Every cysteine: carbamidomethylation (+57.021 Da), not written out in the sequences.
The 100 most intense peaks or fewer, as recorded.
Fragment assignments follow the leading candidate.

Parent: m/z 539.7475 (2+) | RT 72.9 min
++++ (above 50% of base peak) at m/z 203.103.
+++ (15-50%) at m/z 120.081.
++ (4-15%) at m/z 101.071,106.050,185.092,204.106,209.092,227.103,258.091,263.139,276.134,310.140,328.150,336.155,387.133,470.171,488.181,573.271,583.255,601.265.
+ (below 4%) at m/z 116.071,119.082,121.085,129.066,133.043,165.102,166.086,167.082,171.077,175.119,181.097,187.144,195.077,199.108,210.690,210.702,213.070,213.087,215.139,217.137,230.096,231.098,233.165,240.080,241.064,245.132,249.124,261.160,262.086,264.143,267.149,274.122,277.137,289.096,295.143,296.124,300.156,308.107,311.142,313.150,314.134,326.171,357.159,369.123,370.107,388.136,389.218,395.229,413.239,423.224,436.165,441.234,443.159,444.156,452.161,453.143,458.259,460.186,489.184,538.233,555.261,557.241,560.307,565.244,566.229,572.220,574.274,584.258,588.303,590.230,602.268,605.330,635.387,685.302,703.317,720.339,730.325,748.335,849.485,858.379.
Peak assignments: 106.050 [y1+ +S], 203.103 [y2+ +P], 258.091 [b2+ +CP], 387.133 [b3+ +E], 488.181 [b4+ +T], 601.265 [b5+ +L], 748.335 [b6+ +F], 185.092 [y2-H2O+], 313.150 [y3-H2O+], 314.134 [y3-NH3+], 240.080 [b2-H2O+], 369.123 [b3-H2O+], 470.171 [b4-H2O+], 583.255 [b5-H2O+], 730.325 [b6-H2O+], 858.379 [b7-H2O+], 133.043 [a1+], 230.096 [a2+], 460.186 [a4+], 573.271 [a5+], 720.339 [a6+], 187.144 [internal-TL-CO], 199.108 [internal-PE-CO], 209.092 [internal-PE-H2O], 213.087 [internal-ET-H2O], 215.139 [internal-TL], 227.103 [internal-PE], 231.098 [internal-ET], 233.165 [internal-LF-CO], 261.160 [internal-LF], 276.134 [internal-FQ], 310.140 [internal-PET-H2O], 328.150 [internal-PET], 389.218 [internal-LFQ], 441.234 [internal-PETL], 588.303 [internal-PETLF], 101.071 [imm. Q], 120.081 [imm. F], 121.085 [imm. F isotope], 204.106 [y2+ isotope], 277.137 [internal-FQ isotope], 311.142 [internal-PET-H2O isotope], 388.136 [b3+ isotope], 489.184 [b4+ isotope], 574.274 [a5+ isotope], 584.258 [b5-H2O+ isotope], 602.268 [b5+ isotope]
Peptide matches:
1) CPETLFQPS - 99%
Modified residues: only the fixed ones | Monoisotopic mass: 1077.4801 Da | Bonds covered: 7 of 8 | Neutral mass: 1077.480 Da | Order not shown by the fragments: C1-P2

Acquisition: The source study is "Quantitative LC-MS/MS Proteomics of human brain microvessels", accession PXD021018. The sample material stems from Homo sapiens. Label-free quantitative proteomics of microvessels isolated from human brain samples to measure drug-metabolizing enzymes, transporters and other proteins for use in physiologically based pharmacokinetic models. The samples are individual donor brains. Conditions of this sample: material: brain microvessels; extract: tryptic peptides (FASP). The digesting enzyme was trypsin. Fragment spectra were generated by HCD and measured on Q Exactive HF.